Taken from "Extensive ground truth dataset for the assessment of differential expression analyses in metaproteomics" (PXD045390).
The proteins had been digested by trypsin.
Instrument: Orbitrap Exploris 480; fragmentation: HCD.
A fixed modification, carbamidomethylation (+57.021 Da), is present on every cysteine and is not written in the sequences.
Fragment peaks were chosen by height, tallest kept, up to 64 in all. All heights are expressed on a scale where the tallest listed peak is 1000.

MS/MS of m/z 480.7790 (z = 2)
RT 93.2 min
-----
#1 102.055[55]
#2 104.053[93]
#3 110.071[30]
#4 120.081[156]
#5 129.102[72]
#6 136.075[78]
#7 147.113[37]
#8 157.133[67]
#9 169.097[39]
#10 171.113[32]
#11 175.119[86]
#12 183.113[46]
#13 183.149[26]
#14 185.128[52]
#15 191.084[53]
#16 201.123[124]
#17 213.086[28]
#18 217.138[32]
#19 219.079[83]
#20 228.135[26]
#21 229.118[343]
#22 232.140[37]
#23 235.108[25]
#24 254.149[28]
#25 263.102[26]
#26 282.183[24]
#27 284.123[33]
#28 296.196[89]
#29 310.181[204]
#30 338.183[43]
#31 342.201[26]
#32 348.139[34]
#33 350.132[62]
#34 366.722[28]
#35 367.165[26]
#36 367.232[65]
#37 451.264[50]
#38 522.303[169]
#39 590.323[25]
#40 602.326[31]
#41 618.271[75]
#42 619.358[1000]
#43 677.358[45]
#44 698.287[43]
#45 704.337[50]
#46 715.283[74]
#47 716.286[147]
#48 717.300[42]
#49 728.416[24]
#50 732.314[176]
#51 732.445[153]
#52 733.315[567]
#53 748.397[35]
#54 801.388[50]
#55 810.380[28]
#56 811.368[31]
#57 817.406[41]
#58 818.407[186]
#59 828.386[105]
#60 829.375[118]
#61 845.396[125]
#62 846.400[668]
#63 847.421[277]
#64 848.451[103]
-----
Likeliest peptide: LDLPALYR
Confidence in the match: 99%
Competing matches: none close
Formula: C45H73N11O12 | Theoretical neutral mass: 959.5440 Da | Error: -0.6 ppm | Intensity explained: 35% | Bond coverage: 6 of 7 | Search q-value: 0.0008
Explained peaks:
-----
#1 102.055[55] [?]
#2 104.053[93] [?]
#3 110.071[30] [?]
#4 120.081[156] [?]
#5 129.102[72] [?]
#6 136.075[78] [Imm-Y]
#7 147.113[37] [?]
#8 157.133[67] [?]
#9 169.097[39] [?]
#10 171.113[32] [?]
#11 175.119[86] [y1+]
#12 183.113[46] [?]
#13 183.149[26] [?]
#14 185.128[52] [?]
#15 191.084[53] [?]
#16 201.123[124] [a2+]
#17 213.086[28] [?]
#18 217.138[32] [?]
#19 219.079[83] [?]
#20 228.135[26] [?]
#21 229.118[343] [b2+]
#22 232.140[37] [?]
#23 235.108[25] [?]
#24 254.149[28] [?]
#25 263.102[26] [?]
#26 282.183[24] [int(LPA)]
#27 284.123[33] [?]
#28 296.196[89] [?]
#29 310.181[204] [y5++]
#30 338.183[43] [y2+]
#31 342.201[26] [b3+]
#32 348.139[34] [?]
#33 350.132[62] [?]
#34 366.722[28] [y6++]
#35 367.165[26] [?]
#36 367.232[65] [?]
#37 451.264[50] [y3+]
#38 522.303[169] [y4+]
#39 590.323[25] [?]
#40 602.326[31] [y5-NH3+]
#41 618.271[75] [?]
#42 619.358[1000] [y5+]
#43 677.358[45] [?]
#44 698.287[43] [?]
#45 704.337[50] [?]
#46 715.283[74] [?]
#47 716.286[147] [?]
#48 717.300[42] [?]
#49 728.416[24] [?]
#50 732.314[176] [?]
#51 732.445[153] [y6+]
#52 733.315[567] [?]
#53 748.397[35] [?]
#54 801.388[50] [?]
#55 810.380[28] [?]
#56 811.368[31] [?]
#57 817.406[41] [?]
#58 818.407[186] [?]
#59 828.386[105] [?]
#60 829.375[118] [?]
#61 845.396[125] [?]
#62 846.400[668] [?]
#63 847.421[277] [?]
#64 848.451[103] [?]
-----